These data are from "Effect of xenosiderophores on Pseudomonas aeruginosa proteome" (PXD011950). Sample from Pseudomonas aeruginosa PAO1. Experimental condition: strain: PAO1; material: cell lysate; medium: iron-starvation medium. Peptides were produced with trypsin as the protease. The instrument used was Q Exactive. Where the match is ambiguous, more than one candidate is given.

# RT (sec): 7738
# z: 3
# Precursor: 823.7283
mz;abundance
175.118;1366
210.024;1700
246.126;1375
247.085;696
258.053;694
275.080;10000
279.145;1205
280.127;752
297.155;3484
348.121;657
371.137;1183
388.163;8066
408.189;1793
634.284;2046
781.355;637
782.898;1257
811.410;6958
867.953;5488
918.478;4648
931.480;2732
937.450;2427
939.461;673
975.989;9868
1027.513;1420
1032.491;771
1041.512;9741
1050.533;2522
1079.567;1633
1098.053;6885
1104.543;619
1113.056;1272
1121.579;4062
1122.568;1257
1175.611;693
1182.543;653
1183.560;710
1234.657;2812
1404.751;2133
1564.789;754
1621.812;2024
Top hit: NC(cam)LMDTLGC(cam)GLLALRFPEC(cam)TK, probability 99%
PTMs: carbamidomethylation on C2, carbamidomethylation on C9 and carbamidomethylation on C19
Calculated monoisotopic mass: 2468.1684 Da
Error: -2.2 ppm
Explained intensity: 81%
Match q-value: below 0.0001
Organism: Pseudomonas aeruginosa
Observed mass: 2468.163 Da
Stretches of unproven order: N1-C2, G10-L11, P17-E18, C19-K21
Ion assignments:
408.189 → y3
634.284 → y5
781.355 → y6
937.450 → y7
1050.533 → y8
1121.579 → y9
1234.657 → y10
1404.751 → y12
1564.789 → y13
782.898 → y13^2
1621.812 → y14
811.410 → y14^2
867.953 → y15^2
918.478 → y16^2
975.989 → y17^2
1041.512 → y18^2
1098.053 → y19^2
275.080 → b2
388.163 → b3
1104.543 → y9-17
1032.491 → y18-18^2
258.053 → b2-17
371.137 → b3-17
247.085 → a2
348.121 → internal MDT